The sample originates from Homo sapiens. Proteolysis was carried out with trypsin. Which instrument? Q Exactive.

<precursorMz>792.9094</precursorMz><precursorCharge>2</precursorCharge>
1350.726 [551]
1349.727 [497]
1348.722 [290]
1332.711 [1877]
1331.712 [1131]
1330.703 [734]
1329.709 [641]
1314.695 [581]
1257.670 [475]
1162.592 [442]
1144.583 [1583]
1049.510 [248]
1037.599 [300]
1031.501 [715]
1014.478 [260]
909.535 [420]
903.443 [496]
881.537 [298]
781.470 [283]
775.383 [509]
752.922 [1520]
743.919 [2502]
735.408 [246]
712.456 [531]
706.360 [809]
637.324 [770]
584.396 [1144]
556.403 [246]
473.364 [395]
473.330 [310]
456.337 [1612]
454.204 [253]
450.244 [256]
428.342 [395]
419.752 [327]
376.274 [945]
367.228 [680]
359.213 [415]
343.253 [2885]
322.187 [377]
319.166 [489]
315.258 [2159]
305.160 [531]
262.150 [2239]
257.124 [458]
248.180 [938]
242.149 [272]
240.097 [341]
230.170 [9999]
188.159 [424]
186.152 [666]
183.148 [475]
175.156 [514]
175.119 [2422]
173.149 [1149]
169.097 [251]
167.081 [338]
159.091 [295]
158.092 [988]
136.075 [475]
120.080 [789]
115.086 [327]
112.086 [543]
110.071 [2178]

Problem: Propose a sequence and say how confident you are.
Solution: (tmt)-LLQQS(ph)GAQQFR
P(correct): 99%

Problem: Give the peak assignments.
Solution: tag ion at 230.170, b1 at 343.253, precursor-H3PO4^2 at 743.919, y1 at 175.119, a1 at 315.258, b2 at 456.337, y10-H3PO4 at 1144.583, b3 at 584.396, y1-NH3 at 158.092, y6 at 706.360, imm(F) at 120.080, y9-H3PO4 at 1031.501, imm(R-NH3) at 112.086, y2-NH3 at 305.160, b4 at 712.456, y7-H3PO4 at 775.383, y8-H3PO4 at 903.443, int. GAQ at 257.124, b7-H3PO4 at 909.535, a2 at 428.342, y2 at 322.187, b8-H3PO4 at 1037.599, b5-H3PO4 at 781.470, y3 at 450.244, a3 at 556.403

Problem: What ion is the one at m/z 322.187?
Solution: Peak at m/z 322.187, assigned y2: the last 2 residues (FR), charge 1+.

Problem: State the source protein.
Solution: UAP56-interacting factor (FYTTD1, Q96QD9), residues 57 to 67.

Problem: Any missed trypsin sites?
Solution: Count: 0.